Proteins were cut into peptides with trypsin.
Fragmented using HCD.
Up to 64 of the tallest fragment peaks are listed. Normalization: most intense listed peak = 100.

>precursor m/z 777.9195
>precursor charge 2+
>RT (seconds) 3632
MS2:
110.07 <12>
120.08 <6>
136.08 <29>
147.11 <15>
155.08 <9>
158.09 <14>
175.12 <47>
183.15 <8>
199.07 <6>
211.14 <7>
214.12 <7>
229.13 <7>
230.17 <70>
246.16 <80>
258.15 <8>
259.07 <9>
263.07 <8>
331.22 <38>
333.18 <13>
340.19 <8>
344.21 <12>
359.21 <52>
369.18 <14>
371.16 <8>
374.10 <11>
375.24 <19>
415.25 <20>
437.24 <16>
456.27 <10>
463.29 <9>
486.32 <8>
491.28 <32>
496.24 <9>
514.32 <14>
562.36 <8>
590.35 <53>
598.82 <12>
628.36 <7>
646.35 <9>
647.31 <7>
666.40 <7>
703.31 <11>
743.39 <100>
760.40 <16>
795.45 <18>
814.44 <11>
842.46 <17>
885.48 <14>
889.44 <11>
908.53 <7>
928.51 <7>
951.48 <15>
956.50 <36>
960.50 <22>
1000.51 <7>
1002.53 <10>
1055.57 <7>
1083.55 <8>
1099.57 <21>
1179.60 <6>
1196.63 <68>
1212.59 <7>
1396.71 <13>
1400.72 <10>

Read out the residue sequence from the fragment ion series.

For precursor m/z 777.9195 and charge 2+: neutral mass 1553.824 Da.

y ladder, read from the C-terminal end, beginning with water plus a proton (19.018):
y1 175.12: +156.10 = R
y2 246.16: +71.04 = A
y(n) 647.31: +401.15 = an unresolved gap
y(n) 760.40: +113.09 = L/I
y(n) 889.44: +129.04 = E
y(n) 1002.53: +113.09 = L/I
y(n) 1099.57: +97.04 = P
y(n) 1196.63: +97.06 = P
From the last y ion to the whole peptide (MH+): 358.20 = E with the terminal +229.16

From a start of one proton (1.007), the b ions read from the N-terminal end:
b1 359.21: +358.20 = E with the terminal +229.16
b2 456.27: +97.06 = P
b4 666.40: +210.13 = a gap, perhaps L/I + P
b5 795.45: +129.05 = E
b6 908.53: +113.08 = L/I

From these steps alone: [+229.1629]-EPPLEL<401.15>AR. Read L as L or I.

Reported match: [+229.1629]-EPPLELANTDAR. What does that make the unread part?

401.15: ANTD, 401.155 by calculation
Its calculated mass is 1553.825 Da, and the precursor gives 1553.824.

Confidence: confident
Marked peaks: y1 at 175.12; y2 at 246.16; y6 at 647.31; y7 at 760.40; y8 at 889.44; y9 at 1002.53; y10 at 1099.57; y11 at 1196.63; y11^2 at 598.82; b1 at 359.21; b2 at 456.27; b4 at 666.40; b5 at 795.45; b6 at 908.53; y1-17 at 158.09; y2-17 at 229.13; y11-17 at 1179.60; a1 at 331.22; int PLE at 340.19; int PPLE at 437.24; intact tag at 230.17